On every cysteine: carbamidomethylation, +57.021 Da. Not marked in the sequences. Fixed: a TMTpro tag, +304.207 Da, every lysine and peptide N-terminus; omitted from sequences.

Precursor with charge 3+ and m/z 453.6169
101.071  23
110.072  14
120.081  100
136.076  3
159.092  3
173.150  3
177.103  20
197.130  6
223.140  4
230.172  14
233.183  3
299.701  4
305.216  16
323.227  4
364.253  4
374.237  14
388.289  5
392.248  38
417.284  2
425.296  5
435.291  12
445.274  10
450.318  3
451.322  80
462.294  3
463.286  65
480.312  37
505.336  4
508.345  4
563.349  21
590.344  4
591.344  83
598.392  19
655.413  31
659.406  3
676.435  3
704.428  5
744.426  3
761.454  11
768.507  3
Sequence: SAQLGFK - confident
Formula: C50[13C]14H105N11[15N]4O16; Calculated mass: 1357.8215 Da; Precursor error: +5.4 ppm; Matched intensity: 77%; Bonds covered: 6 of 6; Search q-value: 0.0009; Source protein: Dihydrolipoyl dehydrogenase, mitochondrial (Dld, O08749); Location: 60-66; Observed mass: 1357.829 Da
Assigned peaks: 101.071 imm(Q), 120.081 imm(F), 299.701 y2 2+, 305.216 cleaved tag, 364.253 a1, 392.248 b1, 435.291 a2, 445.274 b2-H2O, 451.322 y1, 463.286 b2, 563.349 a3, 591.344 b3, 598.392 y2, 655.413 y3, 676.435 a4, 704.428 b4, 744.426 b5-NH3, 761.454 b5

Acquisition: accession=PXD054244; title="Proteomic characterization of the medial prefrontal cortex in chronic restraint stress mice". The material is from Mus musculus. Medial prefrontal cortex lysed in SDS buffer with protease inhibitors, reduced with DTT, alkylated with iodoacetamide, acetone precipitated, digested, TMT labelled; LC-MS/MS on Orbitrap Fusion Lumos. Peptides were produced with trypsin as the protease. Mass spectrometer: Orbitrap Fusion Lumos.